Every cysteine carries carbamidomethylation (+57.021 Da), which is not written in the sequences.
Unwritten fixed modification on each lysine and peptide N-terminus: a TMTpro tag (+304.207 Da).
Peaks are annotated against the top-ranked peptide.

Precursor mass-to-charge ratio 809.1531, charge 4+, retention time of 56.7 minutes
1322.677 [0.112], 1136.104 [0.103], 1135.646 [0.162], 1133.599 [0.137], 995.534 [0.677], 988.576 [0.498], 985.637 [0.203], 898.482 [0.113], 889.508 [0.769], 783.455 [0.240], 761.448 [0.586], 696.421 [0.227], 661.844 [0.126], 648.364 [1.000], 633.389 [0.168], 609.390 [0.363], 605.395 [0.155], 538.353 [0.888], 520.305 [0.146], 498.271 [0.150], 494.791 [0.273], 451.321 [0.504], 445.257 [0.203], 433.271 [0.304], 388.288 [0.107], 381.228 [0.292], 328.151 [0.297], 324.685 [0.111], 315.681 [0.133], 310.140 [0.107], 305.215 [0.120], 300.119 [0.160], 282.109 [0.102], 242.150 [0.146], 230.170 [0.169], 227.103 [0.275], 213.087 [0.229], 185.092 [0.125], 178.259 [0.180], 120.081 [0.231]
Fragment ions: y1 at 451.321, y2 at 538.353, y3 at 609.390, y4 at 696.421, y5 at 783.455, y6 at 898.482, y7 at 995.534, y7++ at 498.271, y10 at 1322.677, y10++ at 661.844, b1 at 433.271, b2 at 520.305, b3 at 648.364, b4 at 761.448, b5 at 889.508, b6 at 988.576, b7 at 1135.646, internal SP at 185.092, internal PD at 213.087, internal PE at 227.103, internal QI at 242.150, internal PDS-H2O at 282.109, internal PDS at 300.119, internal PET-H2O at 310.140, internal PET at 328.151, imm(F) at 120.081, cleaved tag at 305.215
Ranking:
* QSQIQVFEDGADTTSPETPDSSASK 99%
Chemical formula: C124[13C]14H219N31[15N]4O53; Calculated monoisotopic mass: 3232.5869 Da; Precursor mass error: -1.1 ppm; Source protein: Dynactin subunit 1 (Dctn1, O08788); Protein positions: 91-115; Protein's organism: Mus musculus; Stretches of unproven order: E8-S15, P16-T18

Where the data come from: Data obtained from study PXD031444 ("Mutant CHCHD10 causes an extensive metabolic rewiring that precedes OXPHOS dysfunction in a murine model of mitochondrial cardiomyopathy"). The sample analysed here came from Mus musculus. Sample details: material: heart. The digesting enzyme was trypsin. How were the spectra acquired? On Orbitrap Fusion Lumos, using HCD.